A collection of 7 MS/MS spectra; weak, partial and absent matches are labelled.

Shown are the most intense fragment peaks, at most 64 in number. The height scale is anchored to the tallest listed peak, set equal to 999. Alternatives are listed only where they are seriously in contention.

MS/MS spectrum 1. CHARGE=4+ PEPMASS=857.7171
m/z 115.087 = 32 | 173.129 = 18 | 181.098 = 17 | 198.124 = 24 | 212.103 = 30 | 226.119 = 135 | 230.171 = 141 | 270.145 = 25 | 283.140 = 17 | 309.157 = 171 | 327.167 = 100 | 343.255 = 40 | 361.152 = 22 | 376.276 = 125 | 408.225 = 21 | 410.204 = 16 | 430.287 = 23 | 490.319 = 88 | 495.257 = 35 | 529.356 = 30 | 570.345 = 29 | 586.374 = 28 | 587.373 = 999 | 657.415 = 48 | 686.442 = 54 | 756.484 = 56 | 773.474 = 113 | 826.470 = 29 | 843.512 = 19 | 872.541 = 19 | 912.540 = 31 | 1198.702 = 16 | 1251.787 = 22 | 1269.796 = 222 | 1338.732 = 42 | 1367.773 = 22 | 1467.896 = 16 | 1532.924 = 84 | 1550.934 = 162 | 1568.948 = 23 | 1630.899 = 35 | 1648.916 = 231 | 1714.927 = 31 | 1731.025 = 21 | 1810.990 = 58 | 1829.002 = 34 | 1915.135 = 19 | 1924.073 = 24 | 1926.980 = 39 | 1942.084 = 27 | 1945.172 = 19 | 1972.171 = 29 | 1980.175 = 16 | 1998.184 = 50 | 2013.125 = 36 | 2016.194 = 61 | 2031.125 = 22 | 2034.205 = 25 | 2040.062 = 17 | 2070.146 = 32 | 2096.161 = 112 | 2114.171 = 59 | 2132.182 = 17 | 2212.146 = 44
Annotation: 376.276 [y1], 490.319 [y2], 587.373 [y3], 686.442 [y4], 773.474 [y5], 872.541 [y6], 1198.702 [y9], 343.255 [b1], 430.287 [b2], 529.356 [b3], 586.374 [b4], 657.415 [b5], 756.484 [b6], 843.512 [b7], 1367.773 [b9], 570.345 [y3-NH3], 912.540 [b8-H3PO4], 1269.796 [b9-H3PO4], 1467.896 [b11-H3PO4], 1648.916 [b12-H3PO4], 1926.980 [b14-H2O], 2040.062 [b15-H2O], 2031.125 [b16-H3PO4], 2132.182 [b17-H3PO4], 2212.146 [b17-H2O], 198.124 [PQ-CO internal], 212.103 [PN internal], 226.119 [PQ internal], 270.145 [ATP internal], 309.157 [TPQ-H2O internal], 327.167 [TPQ internal], 230.171 [intact tag]
Proposed sequence: [TMT6plex]-LSVGAVSS[Phospho]K[TMT6plex]PTT[Phospho]PTIATPQTVSVPNK[TMT6plex], uncertain; or [TMT6plex]-LSVGAVSS[Phospho]K[TMT6plex]PTTPT[Phospho]IATPQTVSVPNK[TMT6plex], outside chance; or [TMT6plex]-LSVGAVSS[Phospho]K[TMT6plex]PTTPTIAT[Phospho]PQTVSVPNK[TMT6plex], outside chance; or [TMT6plex]-LSVGAVS[Phospho]SK[TMT6plex]PTT[Phospho]PTIATPQTVSVPNK[TMT6plex], outside chance
Observed mass: 3426.839 Da

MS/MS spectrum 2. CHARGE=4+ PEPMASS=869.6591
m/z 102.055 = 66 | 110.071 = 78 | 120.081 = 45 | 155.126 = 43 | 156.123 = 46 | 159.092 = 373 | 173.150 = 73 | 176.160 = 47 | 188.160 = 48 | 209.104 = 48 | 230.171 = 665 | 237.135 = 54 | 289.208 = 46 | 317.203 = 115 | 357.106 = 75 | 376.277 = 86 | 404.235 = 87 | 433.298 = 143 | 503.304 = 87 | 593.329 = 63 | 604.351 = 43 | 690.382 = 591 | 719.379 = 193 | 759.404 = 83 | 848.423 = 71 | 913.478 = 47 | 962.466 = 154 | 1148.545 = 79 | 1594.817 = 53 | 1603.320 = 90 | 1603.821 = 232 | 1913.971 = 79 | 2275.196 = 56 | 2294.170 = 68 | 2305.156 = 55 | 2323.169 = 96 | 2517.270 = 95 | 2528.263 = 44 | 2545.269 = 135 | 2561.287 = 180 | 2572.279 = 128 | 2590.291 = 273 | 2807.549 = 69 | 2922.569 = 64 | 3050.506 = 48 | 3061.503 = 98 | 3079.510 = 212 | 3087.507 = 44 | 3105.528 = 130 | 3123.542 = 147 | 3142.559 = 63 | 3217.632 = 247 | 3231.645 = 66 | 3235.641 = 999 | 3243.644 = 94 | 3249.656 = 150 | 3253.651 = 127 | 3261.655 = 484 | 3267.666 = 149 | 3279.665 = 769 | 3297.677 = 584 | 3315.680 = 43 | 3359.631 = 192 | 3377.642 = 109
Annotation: 376.277 [y1], 433.298 [y2], 593.329 [y3], 690.382 [y4], 317.203 [b1], 404.235 [b2], 503.304 [b3], 604.351 [b4], 719.379 [b5], 848.423 [b6], 962.466 [b7], 1148.545 [b8], 759.404 [y5-H3PO4], 2323.169 [b20-H3PO4], 289.208 [a1], 102.055 [Imm-E], 159.092 [Imm-W], 230.171 [intact tag]
Proposed sequence: [TMT6plex]-SSVTDENWLS[Phospho]PRPASGPSSRPTS[Phospho]PC[Carbamidomethyl]GK[TMT6plex], outside chance; or [TMT6plex]-SSVTDENWLSPRPASGPSS[Phospho]RPTS[Phospho]PC[Carbamidomethyl]GK[TMT6plex], outside chance; or [TMT6plex]-SSVTDENWLSPRPASGPS[Phospho]SRPTS[Phospho]PC[Carbamidomethyl]GK[TMT6plex], outside chance; or [TMT6plex]-SSVTDENWLSPRPASGPSSRPT[Phospho]S[Phospho]PC[Carbamidomethyl]GK[TMT6plex], outside chance
Observed mass: 3474.607 Da

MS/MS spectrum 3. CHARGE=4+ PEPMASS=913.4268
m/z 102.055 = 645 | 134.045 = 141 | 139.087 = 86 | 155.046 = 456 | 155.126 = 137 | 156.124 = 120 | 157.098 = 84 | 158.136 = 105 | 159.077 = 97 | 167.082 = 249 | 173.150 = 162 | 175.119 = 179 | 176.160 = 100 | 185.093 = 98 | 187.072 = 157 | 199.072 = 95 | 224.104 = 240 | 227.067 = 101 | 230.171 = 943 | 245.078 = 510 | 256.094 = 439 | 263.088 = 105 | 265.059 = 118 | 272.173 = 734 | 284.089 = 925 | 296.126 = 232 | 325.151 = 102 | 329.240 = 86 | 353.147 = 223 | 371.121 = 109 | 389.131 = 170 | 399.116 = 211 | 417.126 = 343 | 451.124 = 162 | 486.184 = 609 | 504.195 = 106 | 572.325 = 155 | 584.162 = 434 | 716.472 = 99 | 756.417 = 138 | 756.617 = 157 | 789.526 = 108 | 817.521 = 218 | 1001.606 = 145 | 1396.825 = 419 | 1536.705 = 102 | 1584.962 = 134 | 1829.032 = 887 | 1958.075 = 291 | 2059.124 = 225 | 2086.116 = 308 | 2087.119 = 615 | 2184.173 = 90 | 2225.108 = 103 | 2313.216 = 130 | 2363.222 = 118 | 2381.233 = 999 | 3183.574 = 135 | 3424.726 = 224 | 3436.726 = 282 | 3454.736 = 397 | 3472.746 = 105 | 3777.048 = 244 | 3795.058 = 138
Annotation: 175.119 [y1], 272.173 [y2], 329.240 [b1], 572.325 [b3], 102.055 [Imm-E], 230.171 [intact tag]
Proposed sequence: [TMT6plex]-VQDLS[Phospho]AGGQGSLTDSGPERRPEGPGAQAPSS[Phospho]PR, uncertain; or [TMT6plex]-VQDLS[Phospho]AGGQGSLTDSGPERRPEGPGAQAPS[Phospho]SPR, outside chance
Observed mass: 3649.678 Da

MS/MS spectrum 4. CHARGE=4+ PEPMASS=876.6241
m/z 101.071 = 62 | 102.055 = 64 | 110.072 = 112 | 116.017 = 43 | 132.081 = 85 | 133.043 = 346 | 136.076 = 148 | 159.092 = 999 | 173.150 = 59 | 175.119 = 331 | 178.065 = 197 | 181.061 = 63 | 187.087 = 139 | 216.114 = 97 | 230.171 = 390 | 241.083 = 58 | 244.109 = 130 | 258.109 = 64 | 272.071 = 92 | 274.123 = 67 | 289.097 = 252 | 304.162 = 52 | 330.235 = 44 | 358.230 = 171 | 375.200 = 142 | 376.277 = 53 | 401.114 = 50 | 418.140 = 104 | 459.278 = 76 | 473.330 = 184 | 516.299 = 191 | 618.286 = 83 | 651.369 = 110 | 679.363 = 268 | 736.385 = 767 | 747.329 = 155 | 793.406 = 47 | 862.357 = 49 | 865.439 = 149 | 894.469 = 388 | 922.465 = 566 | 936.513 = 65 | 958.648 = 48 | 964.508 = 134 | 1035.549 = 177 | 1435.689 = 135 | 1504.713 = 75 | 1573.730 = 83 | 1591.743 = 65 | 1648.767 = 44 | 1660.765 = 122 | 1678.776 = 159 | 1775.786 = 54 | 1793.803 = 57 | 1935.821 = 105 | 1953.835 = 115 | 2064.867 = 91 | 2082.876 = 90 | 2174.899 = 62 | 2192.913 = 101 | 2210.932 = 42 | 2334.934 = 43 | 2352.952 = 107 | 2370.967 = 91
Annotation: 175.119 [y1], 304.162 [y2], 375.200 [y3], 618.286 [y5], 747.329 [y6], 862.357 [y7], 1435.689 [y10], 358.230 [b1], 459.278 [b2], 516.299 [b3], 679.363 [b4], 736.385 [b5], 922.465 [b6], 1035.549 [b7], 244.109 [y4-NH3++], 1504.713 [y11-H3PO4], 1591.743 [y12-H3PO4], 1678.776 [y13-H3PO4], 1793.803 [y14-H3PO4], 1953.835 [y15-H3PO4], 2082.876 [y16-H3PO4], 2210.932 [y17-H3PO4], 2370.967 [y18-H3PO4], 330.235 [a1], 651.369 [a4], 894.469 [a6], 258.109 [QE internal], 274.123 [IC[Carbamidomethyl] internal], 289.097 [C[Carbamidomethyl]Q internal], 418.140 [C[Carbamidomethyl]QE internal], 101.071 [Imm-Q], 102.055 [Imm-E], 133.043 [Imm-C(cam)], 136.076 [Imm-Y], 159.092 [Imm-W], 230.171 [intact tag]
Proposed sequence: [TMT6plex]-QTGYGWIC[Carbamidomethyl]QEC[Carbamidomethyl]DSSS[Phospho]SK[TMT6plex]EDENEAER, favoured; or [TMT6plex]-QTGYGWIC[Carbamidomethyl]QEC[Carbamidomethyl]DSS[Phospho]SSK[TMT6plex]EDENEAER, outside chance
Observed mass: 3502.467 Da

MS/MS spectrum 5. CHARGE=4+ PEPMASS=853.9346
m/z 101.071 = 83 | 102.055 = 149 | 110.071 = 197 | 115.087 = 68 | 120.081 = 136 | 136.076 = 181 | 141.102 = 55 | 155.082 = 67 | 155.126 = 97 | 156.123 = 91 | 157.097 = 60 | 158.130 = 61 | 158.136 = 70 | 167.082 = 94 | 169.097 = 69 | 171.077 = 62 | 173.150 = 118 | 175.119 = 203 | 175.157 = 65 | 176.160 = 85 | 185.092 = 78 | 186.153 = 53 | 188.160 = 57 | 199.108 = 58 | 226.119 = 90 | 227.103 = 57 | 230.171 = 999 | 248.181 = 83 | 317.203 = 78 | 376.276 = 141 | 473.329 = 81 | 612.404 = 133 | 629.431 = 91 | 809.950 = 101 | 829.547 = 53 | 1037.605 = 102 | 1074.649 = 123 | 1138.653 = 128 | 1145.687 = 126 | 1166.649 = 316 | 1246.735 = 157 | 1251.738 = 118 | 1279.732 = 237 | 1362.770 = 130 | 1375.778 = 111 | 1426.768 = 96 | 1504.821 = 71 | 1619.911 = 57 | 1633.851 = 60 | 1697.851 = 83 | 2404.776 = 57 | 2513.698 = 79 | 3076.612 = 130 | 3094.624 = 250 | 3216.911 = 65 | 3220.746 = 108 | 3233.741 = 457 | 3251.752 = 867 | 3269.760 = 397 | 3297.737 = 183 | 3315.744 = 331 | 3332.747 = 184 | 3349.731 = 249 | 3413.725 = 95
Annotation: 175.119 [y1], 629.431 [y3], 829.547 [y5], 1074.649 [y8], 1145.687 [y9], 1246.735 [y10], 1375.778 [y11], 1504.821 [y12], 317.203 [b1], 1037.605 [b5], 1166.649 [b6], 1279.732 [b7], 1426.768 [b8], 612.404 [y3-NH3], 1362.770 [b8-CH4SO], 1697.851 [b11-H3PO4], 1138.653 [a6], 1251.738 [a7], 102.055 [Imm-E], 120.081 [Imm-F], 230.171 [intact tag]
Proposed sequence: [TMT6plex]-SFSK[TMT6plex]EELM[Oxidation]SS[Phospho]DLEETAGSTSIPK[TMT6plex]R, uncertain; or [TMT6plex]-SFSK[TMT6plex]EELM[Oxidation]S[Phospho]SDLEETAGSTSIPK[TMT6plex]R, uncertain
Observed mass: 3411.709 Da

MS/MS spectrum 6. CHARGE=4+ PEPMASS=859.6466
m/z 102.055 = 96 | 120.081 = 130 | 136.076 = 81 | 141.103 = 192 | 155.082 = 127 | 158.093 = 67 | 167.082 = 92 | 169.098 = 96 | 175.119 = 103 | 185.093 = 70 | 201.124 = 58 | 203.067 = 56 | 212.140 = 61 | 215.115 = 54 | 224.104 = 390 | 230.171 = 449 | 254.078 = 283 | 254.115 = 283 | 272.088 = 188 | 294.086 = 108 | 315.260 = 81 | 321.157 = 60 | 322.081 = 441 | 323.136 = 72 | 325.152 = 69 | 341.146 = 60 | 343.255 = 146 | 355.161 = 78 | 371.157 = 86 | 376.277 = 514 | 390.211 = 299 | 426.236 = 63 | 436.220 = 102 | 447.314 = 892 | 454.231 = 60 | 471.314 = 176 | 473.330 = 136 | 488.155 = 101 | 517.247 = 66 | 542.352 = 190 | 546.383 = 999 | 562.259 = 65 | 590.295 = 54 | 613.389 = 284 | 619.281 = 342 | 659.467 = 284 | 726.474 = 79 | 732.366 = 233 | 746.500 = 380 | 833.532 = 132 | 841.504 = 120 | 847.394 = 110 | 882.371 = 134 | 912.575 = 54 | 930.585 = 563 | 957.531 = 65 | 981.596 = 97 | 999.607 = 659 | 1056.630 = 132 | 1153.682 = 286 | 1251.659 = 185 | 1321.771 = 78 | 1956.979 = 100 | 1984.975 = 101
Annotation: 175.119 [y1], 390.211 [y4], 562.259 [y6], 619.281 [y7], 732.366 [y8], 847.394 [y9], 343.255 [b1], 471.314 [b2], 542.352 [b3], 613.389 [b4], 726.474 [b5], 841.504 [b6], 158.093 [y1-NH3], 215.115 [y2-NH3], 315.260 [a1], 102.055 [Imm-E], 230.171 [intact tag]
Proposed sequence: [TMT6plex]-LQAALDDEEAGGRPAMEPGNGS[Phospho]LDLGGDSAGR, probable
Modified residues: a TMT 6/10/11-plex tag on the N-terminus and phosphorylation on S22
Error: -1.1 ppm
Observed mass: 3434.557 Da

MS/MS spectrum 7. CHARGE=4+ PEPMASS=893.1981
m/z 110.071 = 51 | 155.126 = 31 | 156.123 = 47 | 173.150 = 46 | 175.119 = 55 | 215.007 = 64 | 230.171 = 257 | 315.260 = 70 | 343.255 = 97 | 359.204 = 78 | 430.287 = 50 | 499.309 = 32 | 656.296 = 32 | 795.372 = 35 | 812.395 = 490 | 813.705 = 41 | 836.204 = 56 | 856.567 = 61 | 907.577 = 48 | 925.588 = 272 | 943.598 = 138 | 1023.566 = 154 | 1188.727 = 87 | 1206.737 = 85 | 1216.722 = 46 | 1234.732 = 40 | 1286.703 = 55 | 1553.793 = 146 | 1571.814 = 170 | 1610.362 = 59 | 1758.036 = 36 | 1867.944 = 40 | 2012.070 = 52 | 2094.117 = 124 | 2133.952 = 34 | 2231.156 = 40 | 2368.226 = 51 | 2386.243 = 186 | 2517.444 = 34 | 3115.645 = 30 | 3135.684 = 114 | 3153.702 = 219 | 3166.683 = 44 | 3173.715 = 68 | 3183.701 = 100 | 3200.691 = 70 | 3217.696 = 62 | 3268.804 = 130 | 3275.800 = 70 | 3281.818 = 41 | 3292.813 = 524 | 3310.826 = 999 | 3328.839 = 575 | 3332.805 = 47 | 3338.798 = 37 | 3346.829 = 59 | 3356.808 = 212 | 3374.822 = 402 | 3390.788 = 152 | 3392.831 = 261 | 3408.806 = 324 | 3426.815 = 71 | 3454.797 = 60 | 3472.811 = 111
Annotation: 175.119 [y1], 359.204 [y3], 812.395 [y6], 343.255 [b1], 430.287 [b2], 795.372 [y6-NH3], 499.309 [b3-H3PO4], 856.567 [b4-H3PO4], 943.598 [b5-H3PO4], 1023.566 [b5-H2O], 1234.732 [b8-H3PO4], 315.260 [a1], 110.071 [Imm-H], 230.171 [intact tag]
Proposed sequence: [TMT6plex]-ISS[Phospho]K[TMT6plex]SPGHM[Oxidation]VILDQT[Phospho]K[TMT6plex]GDHC[Carbamidomethyl]RPSR, uncertain; or [TMT6plex]-ISS[Phospho]K[TMT6plex]S[Phospho]PGHM[Oxidation]VILDQTK[TMT6plex]GDHC[Carbamidomethyl]RPSR, outside chance; or [TMT6plex]-ISSK[TMT6plex]S[Phospho]PGHM[Oxidation]VILDQT[Phospho]K[TMT6plex]GDHC[Carbamidomethyl]RPSR, outside chance
Observed mass: 3568.763 Da

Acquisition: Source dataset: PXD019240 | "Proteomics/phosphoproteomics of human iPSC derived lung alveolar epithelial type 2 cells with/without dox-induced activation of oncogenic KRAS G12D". Sample: Homo sapiens. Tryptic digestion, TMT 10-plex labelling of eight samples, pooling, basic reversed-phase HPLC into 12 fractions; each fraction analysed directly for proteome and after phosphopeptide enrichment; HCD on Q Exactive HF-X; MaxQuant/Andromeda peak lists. The sample was digested using trypsin. The experiment used Q Exactive HF-X as its mass spectrometer. Processing: isotope clusters collapsed and converted to charge 1; other peaks left as measured.